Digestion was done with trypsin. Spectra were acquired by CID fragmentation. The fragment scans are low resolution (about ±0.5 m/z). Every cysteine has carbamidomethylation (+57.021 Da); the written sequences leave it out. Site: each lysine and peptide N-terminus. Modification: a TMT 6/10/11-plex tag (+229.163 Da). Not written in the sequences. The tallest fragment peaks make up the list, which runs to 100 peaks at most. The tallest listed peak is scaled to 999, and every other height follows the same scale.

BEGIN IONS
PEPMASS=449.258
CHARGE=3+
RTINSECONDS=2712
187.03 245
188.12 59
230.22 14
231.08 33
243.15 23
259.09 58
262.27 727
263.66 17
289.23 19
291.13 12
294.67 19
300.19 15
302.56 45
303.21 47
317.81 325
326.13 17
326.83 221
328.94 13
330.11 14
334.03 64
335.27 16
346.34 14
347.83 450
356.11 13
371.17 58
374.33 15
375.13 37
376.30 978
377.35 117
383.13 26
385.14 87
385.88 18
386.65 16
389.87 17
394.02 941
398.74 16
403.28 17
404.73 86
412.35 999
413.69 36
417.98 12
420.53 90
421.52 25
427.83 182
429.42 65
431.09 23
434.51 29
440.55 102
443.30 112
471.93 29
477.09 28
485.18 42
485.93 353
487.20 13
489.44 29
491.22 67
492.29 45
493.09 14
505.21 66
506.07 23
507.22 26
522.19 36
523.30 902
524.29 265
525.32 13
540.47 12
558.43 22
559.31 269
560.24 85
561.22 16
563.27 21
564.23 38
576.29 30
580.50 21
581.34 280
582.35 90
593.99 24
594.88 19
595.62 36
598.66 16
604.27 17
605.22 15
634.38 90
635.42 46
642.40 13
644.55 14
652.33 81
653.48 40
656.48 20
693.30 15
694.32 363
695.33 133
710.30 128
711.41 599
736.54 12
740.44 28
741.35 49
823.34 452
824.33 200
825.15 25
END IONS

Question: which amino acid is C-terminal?
Lysine, written K.

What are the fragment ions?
{"b5^2": 412.35, "y1": 376.30, "y2": 523.30, "y2^2": 262.27, "b5": 823.34, "b4^2": 347.83, "b4": 694.32, "b6^2": 485.93, "b3": 581.34, "y3^2": 326.83, "b5 M+1": 824.33, "b4 M+1": 695.33, "y1 M+1": 377.35, "parent-H2O^3": 443.30, "b3 M+1": 582.35, "y3-H2O": 634.38, "y3": 652.33, "y3 M+1": 653.48, "b3-H2O": 563.27}

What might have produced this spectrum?
YMGLEFK, probability 0.99

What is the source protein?
Ephrin-B1 (EFNB1, P98172), residues 121 to 127.

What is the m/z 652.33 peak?
The peak at m/z 652.33 is the ion y3, which here means the last 3 residues (EFK), charge 1+.

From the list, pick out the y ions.
y1, y2 and y3.